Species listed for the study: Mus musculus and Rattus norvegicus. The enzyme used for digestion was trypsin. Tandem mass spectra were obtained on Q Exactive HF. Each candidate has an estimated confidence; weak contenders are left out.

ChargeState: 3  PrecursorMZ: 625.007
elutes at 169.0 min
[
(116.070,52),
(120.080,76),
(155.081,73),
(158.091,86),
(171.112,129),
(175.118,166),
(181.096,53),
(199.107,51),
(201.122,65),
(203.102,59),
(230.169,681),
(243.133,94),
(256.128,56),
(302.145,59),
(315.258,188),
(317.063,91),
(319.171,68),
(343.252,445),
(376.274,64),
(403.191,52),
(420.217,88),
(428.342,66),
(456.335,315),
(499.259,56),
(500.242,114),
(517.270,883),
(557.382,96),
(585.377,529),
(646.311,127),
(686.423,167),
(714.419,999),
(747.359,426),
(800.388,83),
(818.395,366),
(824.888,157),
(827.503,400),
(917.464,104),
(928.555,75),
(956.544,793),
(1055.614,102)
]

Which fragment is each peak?
714.419 (b_4) | 517.270 (y_5) | 956.544 (b_6) | 230.169 (intact tag) | 585.377 (b_3) | 343.252 (b_1) | 747.359 (y_7) | 827.503 (b_5) | 818.395 (y_8) | 456.335 (b_2) | 315.258 (a_1) | 686.423 (a_4) | 175.118 (y_1) | 171.112 (int(VA)) | 646.311 (y_6) | 500.242 (y_5-NH3) | 917.464 (y_9) | 1055.614 (b_7) | 557.382 (a_3) | 243.133 (int(LE)) | 420.217 (y_4) | 158.091 (y_1-NH3) | 800.388 (y_8-H2O) | 928.555 (a_6) | 319.171 (y_3) | 428.342 (a_2) | 302.145 (y_3-NH3) | 256.128 (int(PTG)) | 499.259 (y_5-H2O) | 181.096 (int(PT-H2O)) | 403.191 (y_4-NH3) | 199.107 (int(PT))

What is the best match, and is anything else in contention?
(+229.16)-LLEELEVATEPTGSR (firm, 99%)

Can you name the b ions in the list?
b1, b2, b3, b4, b5, b6 and b7.

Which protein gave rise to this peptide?
Immunoglobulin-binding protein 1 (Igbp1, O08836, Rattus norvegicus), residues 23 to 37.

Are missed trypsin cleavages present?
None present.

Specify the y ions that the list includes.
y1, y3, y4, y5, y6, y7, y8 and y9.